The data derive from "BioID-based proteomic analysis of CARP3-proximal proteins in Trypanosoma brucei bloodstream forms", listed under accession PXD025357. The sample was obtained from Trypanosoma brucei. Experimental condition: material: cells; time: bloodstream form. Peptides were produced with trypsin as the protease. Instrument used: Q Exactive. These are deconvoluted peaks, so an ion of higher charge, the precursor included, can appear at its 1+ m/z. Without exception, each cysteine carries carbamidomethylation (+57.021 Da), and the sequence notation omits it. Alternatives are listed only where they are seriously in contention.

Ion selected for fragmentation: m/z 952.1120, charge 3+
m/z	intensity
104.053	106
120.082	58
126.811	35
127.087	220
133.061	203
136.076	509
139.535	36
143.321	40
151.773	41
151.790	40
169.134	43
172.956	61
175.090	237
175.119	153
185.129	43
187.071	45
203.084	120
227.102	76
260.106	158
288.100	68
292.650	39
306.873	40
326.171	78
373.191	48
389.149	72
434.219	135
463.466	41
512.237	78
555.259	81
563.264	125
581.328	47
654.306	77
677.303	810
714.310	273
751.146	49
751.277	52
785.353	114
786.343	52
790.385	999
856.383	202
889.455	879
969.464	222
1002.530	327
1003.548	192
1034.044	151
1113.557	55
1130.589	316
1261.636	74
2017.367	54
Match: AMADPEVAAIMQDSYMQLVLNEMQR, firm, 99%
Modified residues: none; Monoisotopic mass: 2853.3169 Da; Precursor error: -1.0 ppm; Matched intensity: 78%; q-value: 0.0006; From protein: Stress-induced protein sti1, putative (Tb05.26K5.210, Q57ZX0); Protein's organism: Trypanosoma brucei; Residues the ladder does not order: A1-M2, A3-D4, P5-V7, M11-Y15, M23-Q24
Peaks accounted for:
104.053	106	imm. M
120.082	58	?
126.811	35	?
127.087	220	?
133.061	203	?
136.076	509	imm. Y
139.535	36	?
143.321	40	?
151.773	41	?
151.790	40	?
169.134	43	?
172.956	61	?
175.090	237	a2
175.119	153	y1
185.129	43	int AI
187.071	45	int AD
203.084	120	b2
227.102	76	int PE
260.106	158	int MQ
288.100	68	?
292.650	39	?
306.873	40	?
326.171	78	int PEV
373.191	48	int IMQ
389.149	72	b4
434.219	135	y3
463.466	41	?
512.237	78	?
555.259	81	?
563.264	125	y4
581.328	47	int PEVAAI
654.306	77	?
677.303	810	y5
714.310	273	b7
751.146	49	?
751.277	52	?
785.353	114	b8
786.343	52	?
790.385	999	y6
856.383	202	b9
889.455	879	y7
969.464	222	b10
1002.530	327	y8
1003.548	192	?
1034.044	151	?
1113.557	55	y9-NH3
1130.589	316	y9
1261.636	74	y10
2017.367	54	?